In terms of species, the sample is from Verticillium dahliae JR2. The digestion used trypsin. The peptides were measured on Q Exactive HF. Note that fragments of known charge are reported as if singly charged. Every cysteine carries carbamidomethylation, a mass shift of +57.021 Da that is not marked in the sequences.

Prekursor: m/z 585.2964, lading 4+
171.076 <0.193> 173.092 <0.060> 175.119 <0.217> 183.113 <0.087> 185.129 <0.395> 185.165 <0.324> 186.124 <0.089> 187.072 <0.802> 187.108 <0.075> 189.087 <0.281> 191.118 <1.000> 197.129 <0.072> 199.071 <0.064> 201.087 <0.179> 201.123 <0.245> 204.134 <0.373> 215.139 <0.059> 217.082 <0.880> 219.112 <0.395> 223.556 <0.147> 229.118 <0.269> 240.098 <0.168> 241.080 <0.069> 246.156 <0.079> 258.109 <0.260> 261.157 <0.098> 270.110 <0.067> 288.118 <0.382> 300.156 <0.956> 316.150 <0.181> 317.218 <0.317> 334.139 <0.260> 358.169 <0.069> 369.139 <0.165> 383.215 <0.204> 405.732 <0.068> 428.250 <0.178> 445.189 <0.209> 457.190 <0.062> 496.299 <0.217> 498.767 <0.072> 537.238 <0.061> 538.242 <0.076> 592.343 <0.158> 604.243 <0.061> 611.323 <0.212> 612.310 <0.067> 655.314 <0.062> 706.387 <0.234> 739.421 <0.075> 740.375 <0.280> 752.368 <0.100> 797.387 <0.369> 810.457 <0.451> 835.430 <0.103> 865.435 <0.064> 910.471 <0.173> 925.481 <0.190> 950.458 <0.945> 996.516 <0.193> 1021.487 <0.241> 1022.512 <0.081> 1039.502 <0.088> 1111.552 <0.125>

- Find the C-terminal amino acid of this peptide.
  It is arginine (R).

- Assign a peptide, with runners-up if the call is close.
  AITDAASVQEQLDAN(deam)AKDIHAR
Confidence: confident, 99%

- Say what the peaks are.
  y1 (175.119), b2 (185.129), y2 (246.156), y3 (383.215), y7 2+ (405.732), y4 (496.299), y9 2+ (498.767), y5 (611.323), y6 (739.421), y7 (810.457), y8 (925.481), y9 (996.516), y10 (1111.552)

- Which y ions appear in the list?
  y1, y2, y3, y4, y5, y6, y7, y8, y9 and y10.